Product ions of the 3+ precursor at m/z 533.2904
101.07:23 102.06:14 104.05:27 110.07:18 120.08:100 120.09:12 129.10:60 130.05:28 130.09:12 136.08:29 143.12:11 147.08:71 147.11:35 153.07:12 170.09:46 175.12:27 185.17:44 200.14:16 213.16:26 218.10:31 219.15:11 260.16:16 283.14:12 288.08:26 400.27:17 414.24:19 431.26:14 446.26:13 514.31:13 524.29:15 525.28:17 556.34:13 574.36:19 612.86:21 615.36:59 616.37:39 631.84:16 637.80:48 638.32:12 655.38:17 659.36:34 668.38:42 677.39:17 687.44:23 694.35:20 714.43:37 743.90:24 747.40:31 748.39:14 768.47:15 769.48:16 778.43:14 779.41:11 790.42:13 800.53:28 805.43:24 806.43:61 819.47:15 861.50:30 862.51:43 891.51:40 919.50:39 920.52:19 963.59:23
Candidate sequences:
1. NMQNFYLLKEVAK (secure, 99%)
Elemental formula: C73H116N18O20S
Calculated monoisotopic mass: 1596.8334 Da
Mass error: +10.0 ppm
Matched intensity: 30%
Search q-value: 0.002
From protein: 3-deoxy-8-phosphooctulonate synthase/3-deoxy-7-phosphoheptulonate synthase (DEACI_2591, A0A8S0WZM3)
Location: 187-199
Taxon: Acididesulfobacillus acetoxydans
Order not fixed by the main ion series: N1-Q3, N4-F5, E10-A12
Ions assigned: immonium Q = 101.07, immonium E = 102.06, immonium M = 104.05, immonium F = 120.08, y1-H2O = 129.10, y1-NH3 = 130.09, immonium Y = 136.08, y1 = 147.11, y2-H2O = 200.14, a2 = 218.10, y4 = 446.26, y5 = 574.36, y10²⁺ = 612.86, y11-NH3²⁺ = 668.38, y6 = 687.44, y7 = 800.53, y8 = 963.59
Another precursor seems to contribute: LGDKIQLVGDDLFVTNPKR (4+, m/z 532.80): y1 = 175.12, y3 = 400.27, b4 = 414.24, y4 = 514.31, y5 = 615.36, b6 = 655.38, y6 = 714.43, b7 = 768.47, y7 = 861.50

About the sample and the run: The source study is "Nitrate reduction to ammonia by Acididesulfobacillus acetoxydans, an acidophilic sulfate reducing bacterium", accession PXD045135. The sample was taken from Acididesulfobacillus acetoxydans. Recorded for this sample: strain: DSM 29876; material: cells; medium: anoxic basal medium with glycerol and yeast extract; time: mid-exponential phase; treatment: sulfate as electron acceptor (20 mM sulfate). The enzyme used for digestion was trypsin. The fragmentation method was HCD, and the measurements were made on Orbitrap Exploris 480.